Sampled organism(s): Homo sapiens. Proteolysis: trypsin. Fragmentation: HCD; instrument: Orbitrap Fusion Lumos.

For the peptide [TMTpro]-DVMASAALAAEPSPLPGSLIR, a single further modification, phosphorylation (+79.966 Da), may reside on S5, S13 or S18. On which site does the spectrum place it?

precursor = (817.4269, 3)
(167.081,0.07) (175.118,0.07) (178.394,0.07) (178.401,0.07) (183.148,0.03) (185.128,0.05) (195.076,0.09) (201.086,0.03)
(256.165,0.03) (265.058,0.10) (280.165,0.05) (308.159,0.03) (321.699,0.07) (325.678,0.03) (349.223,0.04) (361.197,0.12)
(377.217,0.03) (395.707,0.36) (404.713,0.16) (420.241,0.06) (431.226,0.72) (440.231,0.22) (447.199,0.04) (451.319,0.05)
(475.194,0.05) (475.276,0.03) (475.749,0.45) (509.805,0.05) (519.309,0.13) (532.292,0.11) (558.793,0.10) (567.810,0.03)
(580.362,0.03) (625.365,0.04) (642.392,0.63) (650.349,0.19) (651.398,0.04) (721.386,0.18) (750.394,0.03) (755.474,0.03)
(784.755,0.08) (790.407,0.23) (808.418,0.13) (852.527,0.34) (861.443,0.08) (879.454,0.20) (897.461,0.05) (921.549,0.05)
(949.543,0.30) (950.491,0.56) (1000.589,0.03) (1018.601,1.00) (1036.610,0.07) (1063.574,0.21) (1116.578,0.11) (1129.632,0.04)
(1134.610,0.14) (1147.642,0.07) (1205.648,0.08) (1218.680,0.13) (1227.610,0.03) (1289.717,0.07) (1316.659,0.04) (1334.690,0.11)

The ions y6++ at 321.699, y6 at 642.392 and y8 at 852.527 fit S13 and not S18. Putting the modification on S13 matches b6 at 879.454, b7 at 950.491 and b8 at 1063.574; putting it on S5 does not. Modified at S13: [TMTpro]-DVMASAALAAEPS[Phospho]PLPGSLIR.

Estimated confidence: almost certain, 99%
Ions assigned:
175.118 y1
642.392 y6
321.699 y6++
755.474 y7
852.527 y8
1116.578 y10
558.793 y10++
1316.659 y12
420.241 b1
519.309 b2
650.349 b3
721.386 b4
808.418 b5
879.454 b6
950.491 b7
1063.574 b8
1134.610 b9
1205.648 b10
1334.690 b11
625.365 y6-NH3
921.549 y9-H3PO4
1018.601 y10-H3PO4
509.805 y10-H3PO4++
1147.642 y11-H3PO4
1227.610 y11-H2O
1218.680 y12-H3PO4
1289.717 y13-H3PO4
790.407 b5-H2O
861.443 b6-H2O
185.128 internal AL
201.086 internal AE
256.165 internal AAL
265.058 internal PS[Phospho]
475.194 internal PS[Phospho]PL